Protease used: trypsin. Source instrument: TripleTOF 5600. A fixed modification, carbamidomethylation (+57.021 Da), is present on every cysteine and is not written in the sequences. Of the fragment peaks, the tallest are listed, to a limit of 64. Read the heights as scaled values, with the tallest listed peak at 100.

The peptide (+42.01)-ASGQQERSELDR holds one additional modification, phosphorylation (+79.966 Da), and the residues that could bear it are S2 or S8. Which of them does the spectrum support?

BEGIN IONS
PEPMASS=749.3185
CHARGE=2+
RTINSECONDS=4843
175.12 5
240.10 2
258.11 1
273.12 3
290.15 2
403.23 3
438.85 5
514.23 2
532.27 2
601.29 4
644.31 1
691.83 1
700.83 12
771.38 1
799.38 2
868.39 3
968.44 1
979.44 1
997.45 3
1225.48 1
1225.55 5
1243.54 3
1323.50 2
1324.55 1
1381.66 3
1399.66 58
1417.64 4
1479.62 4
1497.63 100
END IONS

b3 at 258.11, b5 at 514.23 and b7 at 799.38 can be explained by S8 but not by S2. The site is S8, and the peptide is written (+42.01)-ASGQQERS(+79.97)ELDR.

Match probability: 99%
What each peak is: 175.12 y1; 240.10 b3-H2O; 258.11 b3; 273.12 y2-NH3; 290.15 y2; 403.23 y3; 514.23 b5; 532.27 y4; 601.29 y5-H3PO4; 771.38 a7; 799.38 b7; 868.39 b8-H3PO4; 997.45 b9-H3PO4; 1225.55 b11-H3PO4; 1323.50 b11; 1497.63 precursor